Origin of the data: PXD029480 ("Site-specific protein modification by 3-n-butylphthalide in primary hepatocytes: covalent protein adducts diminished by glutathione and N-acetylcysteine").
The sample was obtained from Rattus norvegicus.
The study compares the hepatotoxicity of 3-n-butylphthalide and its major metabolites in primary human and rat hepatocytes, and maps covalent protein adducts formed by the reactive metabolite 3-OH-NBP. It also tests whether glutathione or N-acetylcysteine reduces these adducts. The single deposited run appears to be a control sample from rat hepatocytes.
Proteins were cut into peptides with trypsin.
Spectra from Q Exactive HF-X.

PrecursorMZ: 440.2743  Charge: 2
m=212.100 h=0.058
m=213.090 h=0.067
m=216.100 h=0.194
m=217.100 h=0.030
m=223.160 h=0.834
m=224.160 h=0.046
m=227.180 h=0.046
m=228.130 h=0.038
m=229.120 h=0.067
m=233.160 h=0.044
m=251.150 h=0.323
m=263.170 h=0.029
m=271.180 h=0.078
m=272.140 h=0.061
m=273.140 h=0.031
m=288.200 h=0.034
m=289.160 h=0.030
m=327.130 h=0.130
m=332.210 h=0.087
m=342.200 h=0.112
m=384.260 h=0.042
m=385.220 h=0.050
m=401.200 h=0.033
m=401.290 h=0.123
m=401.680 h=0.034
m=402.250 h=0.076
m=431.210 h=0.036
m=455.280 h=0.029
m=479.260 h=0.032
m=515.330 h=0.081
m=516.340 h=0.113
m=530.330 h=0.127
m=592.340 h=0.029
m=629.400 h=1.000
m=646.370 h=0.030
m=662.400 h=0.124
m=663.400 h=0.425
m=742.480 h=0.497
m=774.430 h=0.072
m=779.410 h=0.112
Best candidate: HIVELLR
Conf.: 99%
Chemical formula: C40H70N12O10
Monoisotopic mass: 878.5338 Da
Mass error: +0.3 ppm
Cleavages seen: 5 of 6
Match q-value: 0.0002
Observed mass: 878.534 Da
Explained peaks: 229.12 [VE internal] | 251.15 [b2] | 271.18 [y2-NH3] | 288.20 [y2] | 332.21 [b3-H2O] | 342.20 [IVE internal] | 384.26 [y3-NH3] | 401.29 [y3] | 479.26 [b4] | 530.33 [y4] | 592.34 [b5] | 629.40 [y5] | 742.48 [y6]